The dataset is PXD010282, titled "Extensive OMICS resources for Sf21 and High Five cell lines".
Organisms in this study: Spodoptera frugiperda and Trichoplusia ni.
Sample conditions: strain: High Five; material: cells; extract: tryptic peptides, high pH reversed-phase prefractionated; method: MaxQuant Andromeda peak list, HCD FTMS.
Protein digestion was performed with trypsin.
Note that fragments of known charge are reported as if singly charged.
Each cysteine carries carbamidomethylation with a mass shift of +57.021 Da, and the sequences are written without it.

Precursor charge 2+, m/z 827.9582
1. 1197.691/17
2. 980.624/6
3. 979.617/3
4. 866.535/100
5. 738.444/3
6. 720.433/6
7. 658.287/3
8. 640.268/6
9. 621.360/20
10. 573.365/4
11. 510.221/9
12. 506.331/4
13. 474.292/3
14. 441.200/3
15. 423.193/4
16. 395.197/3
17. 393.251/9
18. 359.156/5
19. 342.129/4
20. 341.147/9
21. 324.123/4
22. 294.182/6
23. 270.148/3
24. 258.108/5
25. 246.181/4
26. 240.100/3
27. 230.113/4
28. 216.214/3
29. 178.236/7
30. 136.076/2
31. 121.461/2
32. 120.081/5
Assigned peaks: y2 246.181 | y4 474.292 | y5 573.365 | y8 866.535 | y9 979.617 | y11 1197.691 | b2 258.108 | b3 359.156 | b2-18 240.100 | b3-18 341.147 | b3-17 342.129 | b4-17 441.200 | b6-18 658.287 | a2 230.113 | int PPV 294.182 | int PPVV 393.251 | int PPVVL 506.331 | int PPVVLD 621.360
Assignment: QETVSMIPPVVLDVK
Confidence in the match: firm
Other contenders: n/a
Modifications: none; Molecular formula: C74H127N17O23S; Theoretical neutral mass: 1653.9011 Da; Precursor error: +0.4 ppm; Intensity explained: 77%; Cleavages seen: 8 of 14; Protein match: tRNA (cytosine(34)-C(5))-methyltransferase (LOC113494141, A0A7E5VIP3); Protein positions: 186-200; Measured neutral mass: 1653.902 Da; Residues the ladder does not order: Q1-E2, S5-M6, P8-V10, L12-D13, V14-K15